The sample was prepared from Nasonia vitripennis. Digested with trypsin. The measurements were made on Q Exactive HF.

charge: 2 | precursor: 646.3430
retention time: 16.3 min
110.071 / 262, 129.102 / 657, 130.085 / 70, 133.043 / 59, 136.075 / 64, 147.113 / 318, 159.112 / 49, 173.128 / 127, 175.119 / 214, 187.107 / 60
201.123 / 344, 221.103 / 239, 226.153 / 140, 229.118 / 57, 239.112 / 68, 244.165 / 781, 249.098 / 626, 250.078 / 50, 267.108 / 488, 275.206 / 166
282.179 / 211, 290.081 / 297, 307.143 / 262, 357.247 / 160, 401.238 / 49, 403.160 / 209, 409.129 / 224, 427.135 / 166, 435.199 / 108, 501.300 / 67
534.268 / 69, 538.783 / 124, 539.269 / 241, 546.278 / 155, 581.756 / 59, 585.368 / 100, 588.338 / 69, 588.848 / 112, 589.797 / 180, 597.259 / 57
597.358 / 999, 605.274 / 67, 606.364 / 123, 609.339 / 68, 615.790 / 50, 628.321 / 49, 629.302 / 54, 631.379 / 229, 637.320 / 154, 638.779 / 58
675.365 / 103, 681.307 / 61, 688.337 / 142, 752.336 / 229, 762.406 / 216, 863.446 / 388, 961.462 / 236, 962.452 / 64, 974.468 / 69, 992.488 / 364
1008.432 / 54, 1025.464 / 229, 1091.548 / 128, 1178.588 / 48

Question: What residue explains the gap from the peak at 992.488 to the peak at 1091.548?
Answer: Difference 99.060, in line with valine (V) (residue mass 99.068).

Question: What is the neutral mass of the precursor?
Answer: The neutral mass is 1290.671 Da, from (m/z − 1.00728) × 2.

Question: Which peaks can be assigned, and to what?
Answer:
129.10  y1-H2O
130.09  y1-NH3
147.11  y1
173.13  a2
201.12  b2
275.21  y2
282.18  b3-H2O
501.30  y4
546.28  y10 2+
588.34  y5
589.80  y11 2+
675.37  y6
863.45  y8
974.47  y9-H2O
992.49  y9
1091.55  y10
1178.59  y11

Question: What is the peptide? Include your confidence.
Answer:
  LSVETSSSPEKK 99%

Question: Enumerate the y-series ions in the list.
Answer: y1, y2, y4, y5, y6, y8, y9, y10 and y11.

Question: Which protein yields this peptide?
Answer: Golgi resident protein GCP60 (100121026, A0A7M7G640), residues 19 to 30.

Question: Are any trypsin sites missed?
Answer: The missed-cleavage count is 1, with no cut after K11.